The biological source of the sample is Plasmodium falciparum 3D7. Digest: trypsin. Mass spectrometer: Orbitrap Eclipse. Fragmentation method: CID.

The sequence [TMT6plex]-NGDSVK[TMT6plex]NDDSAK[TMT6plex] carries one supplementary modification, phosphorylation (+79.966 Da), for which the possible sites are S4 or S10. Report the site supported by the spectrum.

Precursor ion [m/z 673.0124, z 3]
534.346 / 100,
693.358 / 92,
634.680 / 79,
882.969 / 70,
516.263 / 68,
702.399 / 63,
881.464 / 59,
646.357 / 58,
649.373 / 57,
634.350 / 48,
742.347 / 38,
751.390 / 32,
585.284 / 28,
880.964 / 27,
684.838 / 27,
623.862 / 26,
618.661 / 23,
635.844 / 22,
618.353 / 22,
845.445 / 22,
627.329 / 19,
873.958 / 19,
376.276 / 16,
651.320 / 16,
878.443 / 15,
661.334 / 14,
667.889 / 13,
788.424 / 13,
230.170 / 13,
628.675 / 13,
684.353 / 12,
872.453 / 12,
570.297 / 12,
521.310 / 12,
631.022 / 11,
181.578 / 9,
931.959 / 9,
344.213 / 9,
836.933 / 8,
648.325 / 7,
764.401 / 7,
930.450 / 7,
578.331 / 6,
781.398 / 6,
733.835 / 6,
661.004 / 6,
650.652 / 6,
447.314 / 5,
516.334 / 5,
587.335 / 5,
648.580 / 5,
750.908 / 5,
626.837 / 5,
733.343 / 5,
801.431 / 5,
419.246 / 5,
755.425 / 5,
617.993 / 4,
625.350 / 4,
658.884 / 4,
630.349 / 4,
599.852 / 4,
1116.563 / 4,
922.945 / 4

[TMT6plex]-NGDS[Phospho]VK[TMT6plex]NDDSAK[TMT6plex], modified at S4. The ion evidence from y3 at 534.346, y4 at 649.373 and b9(2+) at 742.347 matches a modified S4 and not a modification on S10.

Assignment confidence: almost certain
Fragment annotation: cleaved tag = 230.170 | b1 = 344.213 | y1 = 376.276 | y2 = 447.314 | b3 = 516.263 | y3-H2O = 516.334 | b6-H3PO4(2+) = 521.310 | y3 = 534.346 | b6(2+) = 570.297 | b7-H3PO4(2+) = 578.331 | b4-H3PO4 = 585.284 | internal-K[TMT6plex]ND = 587.335 | y7(2+) = 618.353 | b8-H3PO4(2+) = 635.844 | y4 = 649.373 | y8-H2O(2+) = 658.884 | y8(2+) = 667.889 | b5-H3PO4 = 684.353 | b8(2+) = 684.838 | b9-H3PO4(2+) = 693.358 | y9-H3PO4(2+) = 702.399 | b9-H2O(2+) = 733.343 | b9-NH3(2+) = 733.835 | b9(2+) = 742.347 | y9(2+) = 751.390 | y5 = 764.401 | y11-H3PO4(2+) = 788.424 | y6 = 878.443